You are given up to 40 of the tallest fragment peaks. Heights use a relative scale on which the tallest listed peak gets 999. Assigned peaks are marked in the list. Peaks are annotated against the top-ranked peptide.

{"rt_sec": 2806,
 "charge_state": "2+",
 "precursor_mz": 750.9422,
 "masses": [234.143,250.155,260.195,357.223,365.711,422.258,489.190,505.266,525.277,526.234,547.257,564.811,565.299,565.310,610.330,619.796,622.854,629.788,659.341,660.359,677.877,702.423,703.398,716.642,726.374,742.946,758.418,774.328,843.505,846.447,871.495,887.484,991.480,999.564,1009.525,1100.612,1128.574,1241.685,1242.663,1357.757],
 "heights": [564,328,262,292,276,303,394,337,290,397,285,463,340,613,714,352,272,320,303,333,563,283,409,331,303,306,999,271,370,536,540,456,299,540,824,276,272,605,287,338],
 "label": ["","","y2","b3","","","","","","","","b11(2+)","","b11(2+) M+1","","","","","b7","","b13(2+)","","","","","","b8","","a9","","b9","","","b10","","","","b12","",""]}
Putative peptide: RISTSGGVIQELLK (99%)
Error: +1.8 ppm | Explained intensity: 34% | Cleavages seen: 8 of 13 | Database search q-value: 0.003 | Protein match: Uncharacterized protein (NEF87_003044, A0ABY6HW21) | Protein positions: 273-286 | Stretches of unproven order: R1-S3, T4-G7

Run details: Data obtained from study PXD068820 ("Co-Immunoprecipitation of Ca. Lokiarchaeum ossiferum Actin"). Derived from Candidatus Lokiarchaeum ossiferum. Conditions of this sample: material: formaldehyde-crosslinked cell lysate; treatment: anti-Lokiactin antibody pull-down; extract: immunoprecipitation, on-bead digest. enzyme=trypsin. Instrument used: timsTOF HT.